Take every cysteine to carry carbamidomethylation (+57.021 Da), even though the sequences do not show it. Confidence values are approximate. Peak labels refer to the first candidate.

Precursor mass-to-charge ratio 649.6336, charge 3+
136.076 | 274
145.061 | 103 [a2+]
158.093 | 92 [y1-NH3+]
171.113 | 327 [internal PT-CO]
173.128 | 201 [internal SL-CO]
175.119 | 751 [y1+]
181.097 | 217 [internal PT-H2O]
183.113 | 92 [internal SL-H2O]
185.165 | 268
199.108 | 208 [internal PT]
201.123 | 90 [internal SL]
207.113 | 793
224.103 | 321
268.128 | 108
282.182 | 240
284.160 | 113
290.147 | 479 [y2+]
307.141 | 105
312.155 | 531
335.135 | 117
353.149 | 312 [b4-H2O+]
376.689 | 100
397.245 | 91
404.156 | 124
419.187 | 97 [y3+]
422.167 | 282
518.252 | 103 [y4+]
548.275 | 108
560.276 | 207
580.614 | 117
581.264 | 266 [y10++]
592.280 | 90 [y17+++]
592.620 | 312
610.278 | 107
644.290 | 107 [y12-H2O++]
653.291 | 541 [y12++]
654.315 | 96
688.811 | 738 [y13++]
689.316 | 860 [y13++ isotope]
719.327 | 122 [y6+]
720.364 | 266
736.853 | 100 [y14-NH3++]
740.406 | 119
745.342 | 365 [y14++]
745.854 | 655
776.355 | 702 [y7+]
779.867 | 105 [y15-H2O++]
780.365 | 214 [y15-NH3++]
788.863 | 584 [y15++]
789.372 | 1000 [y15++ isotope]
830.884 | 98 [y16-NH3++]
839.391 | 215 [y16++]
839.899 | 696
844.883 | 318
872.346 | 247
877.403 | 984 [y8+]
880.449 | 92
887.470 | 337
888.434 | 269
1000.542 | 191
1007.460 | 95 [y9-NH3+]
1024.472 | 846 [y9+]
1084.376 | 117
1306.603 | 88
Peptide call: N[+0.9840]GPTSLASGHFTGSNVEDR (99%)
Modifications: deamidation on N1 | Formula: C80H123N25O32 | Theoretical neutral mass: 1945.8766 Da | Explained intensity: 59% | Bond coverage: 15 of 18 | From protein: Transcription factor 4 (TCF4, P15884) | Protein's organism: Homo sapiens | Residues the ladder does not order: N1-G2, S8-G9, S14-N15

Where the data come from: Material from Homo sapiens was analysed. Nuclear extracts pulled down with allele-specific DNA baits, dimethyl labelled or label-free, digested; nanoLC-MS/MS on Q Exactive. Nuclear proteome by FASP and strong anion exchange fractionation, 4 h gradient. Sample conditions: strain: COLO320. The enzyme used for digestion was trypsin. Fragmentation was done with HCD.